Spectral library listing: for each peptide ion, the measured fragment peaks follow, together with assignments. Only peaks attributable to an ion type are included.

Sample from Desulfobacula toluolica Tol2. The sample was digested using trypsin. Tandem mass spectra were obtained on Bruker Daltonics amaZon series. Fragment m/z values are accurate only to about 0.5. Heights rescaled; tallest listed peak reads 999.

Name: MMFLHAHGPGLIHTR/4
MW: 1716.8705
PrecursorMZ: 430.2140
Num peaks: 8
262.9 70 b2
397.2 25 y7++
399.6 86 y11+++
409.8 38 b3
485.9 999 y13+++
523.0 28 b4
529.4 972 y10++ or y14+++
596.7 34 b11++
ID confidence: firm

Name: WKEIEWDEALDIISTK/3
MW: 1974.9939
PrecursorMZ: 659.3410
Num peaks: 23
248.0 99 y2
314.9 61 b2
335.1 488 y3
430.1 48 y4-H2O
448.3 218 y4
494.3 121 b7++
557.4 57 b4
558.5 363 b8++
594.5 206 b9++
642.2 194 b10-NH3++ or b10-H2O++
653.3 617 parent-H2O+++
676.4 572 y6
686.2 136 b5
708.3 272 b11++
764.8 327 b12++
771.4 83 y7-H2O
789.5 256 y7
821.1 999 b13++
831.1 94 y14++
860.5 90 y8
865.0 82 b14++
1300.5 757 b10
1829.7 94 b15
ID confidence: firm